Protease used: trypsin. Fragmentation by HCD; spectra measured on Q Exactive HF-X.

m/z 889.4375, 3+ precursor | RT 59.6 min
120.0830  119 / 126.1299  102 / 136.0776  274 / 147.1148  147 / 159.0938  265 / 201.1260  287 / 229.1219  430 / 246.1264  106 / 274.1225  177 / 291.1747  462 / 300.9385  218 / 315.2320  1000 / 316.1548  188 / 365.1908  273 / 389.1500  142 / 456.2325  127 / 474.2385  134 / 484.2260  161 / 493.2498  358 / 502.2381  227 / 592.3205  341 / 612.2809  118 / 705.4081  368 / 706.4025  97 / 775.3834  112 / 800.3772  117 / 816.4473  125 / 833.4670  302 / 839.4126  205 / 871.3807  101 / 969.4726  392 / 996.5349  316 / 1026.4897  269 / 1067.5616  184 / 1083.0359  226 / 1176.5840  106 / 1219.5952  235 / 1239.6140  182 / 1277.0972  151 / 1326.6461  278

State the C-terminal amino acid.
Lysine (K)

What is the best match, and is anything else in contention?
IDSWLNPYHDVSGDAYQLVQSMK
Conf.: 99%

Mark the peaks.
- immonium Y, 136.0776
- y1, 147.1148
- immonium W, 159.0938
- a2, 201.1260
- b2, 229.1219
- SW-CO internal, 246.1264
- SW internal, 274.1225
- b3, 316.1548
- y3, 365.1908
- DSW internal, 389.1500
- a4, 474.2385
- b4-H2O, 484.2260
- y4, 493.2498
- b4, 502.2381
- y5, 592.3205
- b10-H2O++, 612.2809
- y6, 705.4081
- b14++, 800.3772
- y7-NH3, 816.4473
- y7, 833.4670
- y15++, 839.4126
- y17++, 969.4726
- y8, 996.5349
- y18++, 1026.4897
- y9, 1067.5616
- y19++, 1083.0359
- y21++, 1219.5952
- y11, 1239.6140
- y22++, 1277.0972
- y12, 1326.6461

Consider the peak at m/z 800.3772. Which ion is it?
Ion b14++ is the peak at m/z 800.3772: the first 14 residues (IDSWLNPYHDVSGD), charge 2+.

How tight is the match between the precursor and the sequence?
Theoretical m/z = 889.4234, thus error = +15.9 ppm.

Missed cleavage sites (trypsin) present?
It has none.

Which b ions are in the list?
b2, b3, b4 and b14.